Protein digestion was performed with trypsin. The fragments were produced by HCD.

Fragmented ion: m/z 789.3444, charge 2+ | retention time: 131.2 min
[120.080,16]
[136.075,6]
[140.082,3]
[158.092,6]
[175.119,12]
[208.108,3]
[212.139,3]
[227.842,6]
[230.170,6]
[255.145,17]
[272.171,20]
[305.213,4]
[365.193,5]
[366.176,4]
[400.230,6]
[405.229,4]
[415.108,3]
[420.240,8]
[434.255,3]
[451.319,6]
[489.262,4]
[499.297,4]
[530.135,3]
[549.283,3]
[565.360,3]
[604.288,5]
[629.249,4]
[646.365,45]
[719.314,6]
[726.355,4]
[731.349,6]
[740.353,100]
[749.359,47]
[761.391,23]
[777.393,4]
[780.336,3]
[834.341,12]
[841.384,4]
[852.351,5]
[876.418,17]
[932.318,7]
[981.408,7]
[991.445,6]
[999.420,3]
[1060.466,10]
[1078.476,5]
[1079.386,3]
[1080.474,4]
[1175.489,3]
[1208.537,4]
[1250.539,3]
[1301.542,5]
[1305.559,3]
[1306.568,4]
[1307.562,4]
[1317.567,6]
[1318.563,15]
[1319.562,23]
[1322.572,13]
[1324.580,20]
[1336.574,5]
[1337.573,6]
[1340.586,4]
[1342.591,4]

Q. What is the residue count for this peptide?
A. A total of 10 residues.

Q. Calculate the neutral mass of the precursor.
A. That works out to 1576.674 Da: (m/z − 1.00728) × 2.

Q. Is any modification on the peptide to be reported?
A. Yep: a TMTpro tag on the N-terminus and phosphorylation on S2.

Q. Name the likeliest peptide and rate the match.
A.
1. [TMTpro]-DS[Phospho]DDDFVQPR [99%]

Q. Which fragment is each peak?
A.
| m/z | ion |
|---|---|
| 120.080 | imm. F |
| 158.092 | y1-17 |
| 175.119 | y1 |
| 255.145 | y2-17 |
| 272.171 | y2 |
| 305.213 | cleaved tag |
| 400.230 | y3 |
| 420.240 | b1 |
| 489.262 | b2-98 |
| 499.297 | y4 |
| 604.288 | b3-98 |
| 646.365 | y5 |
| 719.314 | b4-98 |
| 740.353 | p-98^2 |
| 761.391 | y6 |
| 780.336 | p-18^2 |
| 834.341 | b5-98 |
| 876.418 | y7 |
| 932.318 | b5 |
| 981.408 | b6-98 |
| 991.445 | y8 |
| 1060.466 | y9-98 |
| 1079.386 | b6 |
| 1080.474 | b7-98 |
| 1208.537 | b8-98 |

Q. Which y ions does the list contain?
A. y1, y2, y3, y4, y5, y6, y7 and y8.

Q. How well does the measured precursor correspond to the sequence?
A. Error +0.7 ppm vs. calculated m/z 789.3438.

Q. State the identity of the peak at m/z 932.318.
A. The peak at m/z 932.318 comes from b5, that is, the first 5 residues (DSDDD), charge 1+.